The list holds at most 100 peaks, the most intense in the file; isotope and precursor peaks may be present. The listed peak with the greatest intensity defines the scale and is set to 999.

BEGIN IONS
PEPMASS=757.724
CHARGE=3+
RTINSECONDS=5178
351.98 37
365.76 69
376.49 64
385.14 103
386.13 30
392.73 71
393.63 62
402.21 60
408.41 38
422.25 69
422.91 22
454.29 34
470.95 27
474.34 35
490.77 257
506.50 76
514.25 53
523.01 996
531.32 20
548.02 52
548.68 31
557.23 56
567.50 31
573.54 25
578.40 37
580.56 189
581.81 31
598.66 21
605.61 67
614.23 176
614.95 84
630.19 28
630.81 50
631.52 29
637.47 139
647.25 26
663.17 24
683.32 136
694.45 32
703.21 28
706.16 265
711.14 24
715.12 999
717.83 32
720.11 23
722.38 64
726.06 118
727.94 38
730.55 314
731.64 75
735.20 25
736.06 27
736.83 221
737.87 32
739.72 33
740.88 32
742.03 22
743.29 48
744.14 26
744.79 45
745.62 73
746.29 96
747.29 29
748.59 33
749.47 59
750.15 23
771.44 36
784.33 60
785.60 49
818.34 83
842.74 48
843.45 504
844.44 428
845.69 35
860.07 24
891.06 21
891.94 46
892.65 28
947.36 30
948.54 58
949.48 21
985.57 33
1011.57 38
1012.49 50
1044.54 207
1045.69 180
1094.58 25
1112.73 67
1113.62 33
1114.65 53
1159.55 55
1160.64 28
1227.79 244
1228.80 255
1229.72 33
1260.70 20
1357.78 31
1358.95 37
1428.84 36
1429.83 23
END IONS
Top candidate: [+229.1629]-SHLYIPATDPYM[+15.9949]M[+15.9949]NK[+229.1629] (99%)
Modified residues: a TMT 6/10/11-plex tag on the N-terminus, oxidation on M12, oxidation on M13 and a TMT 6/10/11-plex tag on K15; Elemental formula: C96[13C]8H161N21[15N]2O29S2; Share of listed intensity explained: 51%; Bonds covered: 9 of 14; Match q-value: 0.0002; Protein: Citrate lyase alpha chain (PAPYR_9652, A0ABQ8U7X2); Location: 703-717; Measured neutral mass: 2270.150 Da; Order not fixed by the main ion series: S1-H2, P6-A7, P10-M12, M13-N14
Peak assignments:
mz,ion
376.49,y1
637.47,y3
1044.54,y6
523.01,y6^2
1159.55,y7
580.56,y7^2
1260.70,y8
1428.84,y10
715.12,y10^2
454.29,b2
567.50,b3
730.55,b4
843.45,b5
1011.57,b7
1112.73,b8
1227.79,b9
614.23,b9^2
818.34,b12^2
706.16,y10-H2O^2
731.64,b4 13C
1113.62,b8 13C
1160.64,y7 13C
1429.83,y10 13C

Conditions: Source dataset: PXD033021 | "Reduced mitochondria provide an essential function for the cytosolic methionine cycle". Sample from Paratrimastix pyriformis. The sample: material: cells; tmt channels: differential centrifugation subcellular fractions (LOPIT). The digesting enzyme was trypsin. MS instrument: Orbitrap Fusion | fragmentation: CID. MS2 resolution: low (0.5 m/z tolerance).